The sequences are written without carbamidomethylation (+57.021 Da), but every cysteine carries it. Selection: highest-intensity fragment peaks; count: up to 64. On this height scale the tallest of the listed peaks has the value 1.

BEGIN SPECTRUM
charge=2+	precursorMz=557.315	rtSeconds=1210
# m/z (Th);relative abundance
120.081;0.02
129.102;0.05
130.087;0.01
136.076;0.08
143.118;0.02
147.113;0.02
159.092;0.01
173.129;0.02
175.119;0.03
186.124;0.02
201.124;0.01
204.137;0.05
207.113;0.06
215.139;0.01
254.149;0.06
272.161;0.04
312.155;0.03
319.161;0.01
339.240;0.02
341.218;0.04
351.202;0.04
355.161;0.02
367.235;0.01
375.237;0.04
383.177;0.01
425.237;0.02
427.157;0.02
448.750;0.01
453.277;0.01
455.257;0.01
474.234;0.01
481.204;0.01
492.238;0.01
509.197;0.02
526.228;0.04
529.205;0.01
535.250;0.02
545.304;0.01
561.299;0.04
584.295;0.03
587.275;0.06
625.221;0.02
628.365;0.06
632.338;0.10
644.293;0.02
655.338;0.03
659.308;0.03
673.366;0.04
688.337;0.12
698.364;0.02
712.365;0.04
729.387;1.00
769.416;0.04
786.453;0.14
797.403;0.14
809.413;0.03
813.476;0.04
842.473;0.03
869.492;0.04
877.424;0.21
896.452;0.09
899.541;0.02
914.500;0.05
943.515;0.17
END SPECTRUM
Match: VATLPAADISR (99%)
Modified residues: none
Molecular formula: C48H84N14O16
Calculated monoisotopic mass: 1112.6190 Da
Backbone bonds with an ion: 7 of 10
Species: Chlamydomonas reinhardtii
Observed mass: 1112.615 Da
Marked peaks: a2 (143.118) | internal-IS-CO (173.129) | y1 (175.119) | internal-IS (201.124) | internal-TL (215.139) | b3-H2O (254.149) | b3 (272.161) | internal-PAAD (355.161) | b4-H2O (367.235) | y3 (375.237) | y5 (561.299) | y6 (632.338) | y7-NH3 (712.365) | y7 (729.387) | y8 (842.473) | y9 (943.515)

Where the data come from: Sample species: Chlamydomonas reinhardtii. Recorded for this sample: material: cells, membrane-enriched pellet; treatment: UV-B; time: 16 h; medium: High Salt Medium. For digestion, trypsin was used. MS/MS acquired on Q Exactive HF.